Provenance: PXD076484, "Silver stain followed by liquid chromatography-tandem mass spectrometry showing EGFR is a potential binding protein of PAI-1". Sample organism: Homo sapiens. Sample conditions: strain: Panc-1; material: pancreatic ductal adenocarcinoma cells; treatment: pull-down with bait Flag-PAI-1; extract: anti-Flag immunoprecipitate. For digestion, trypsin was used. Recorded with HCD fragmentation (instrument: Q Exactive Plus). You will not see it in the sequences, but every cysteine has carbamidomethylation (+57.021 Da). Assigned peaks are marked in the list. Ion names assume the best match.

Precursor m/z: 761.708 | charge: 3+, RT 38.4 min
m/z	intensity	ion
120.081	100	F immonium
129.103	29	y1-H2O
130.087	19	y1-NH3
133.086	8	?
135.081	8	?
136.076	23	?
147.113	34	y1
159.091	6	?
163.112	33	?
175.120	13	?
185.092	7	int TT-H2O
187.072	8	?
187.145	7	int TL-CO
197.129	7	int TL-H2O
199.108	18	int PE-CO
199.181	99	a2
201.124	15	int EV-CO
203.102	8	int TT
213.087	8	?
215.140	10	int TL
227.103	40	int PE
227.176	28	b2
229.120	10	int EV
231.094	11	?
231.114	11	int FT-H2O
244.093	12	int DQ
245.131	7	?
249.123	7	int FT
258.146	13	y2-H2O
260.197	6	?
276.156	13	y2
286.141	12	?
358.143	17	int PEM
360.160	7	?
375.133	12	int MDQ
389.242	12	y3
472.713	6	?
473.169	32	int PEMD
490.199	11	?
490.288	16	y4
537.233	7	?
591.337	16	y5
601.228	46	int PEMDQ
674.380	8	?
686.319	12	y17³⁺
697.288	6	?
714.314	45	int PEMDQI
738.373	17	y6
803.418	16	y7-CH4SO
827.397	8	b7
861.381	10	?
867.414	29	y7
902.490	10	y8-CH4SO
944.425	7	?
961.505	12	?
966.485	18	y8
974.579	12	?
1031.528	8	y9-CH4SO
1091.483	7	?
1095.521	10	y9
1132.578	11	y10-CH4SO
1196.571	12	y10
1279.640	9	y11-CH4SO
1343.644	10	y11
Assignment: LIPEMDQIFTEVEM[+15.9949]TTLEK
Estimated confidence: 99%
Alternatives: none
Modified residues: oxidation on M14
Chemical formula: C100H163N21O35S2
Share of listed intensity explained: 78%
Bonds covered: 13 of 18
Species: Homo sapiens
Order not fixed by the main ion series: P3-Q7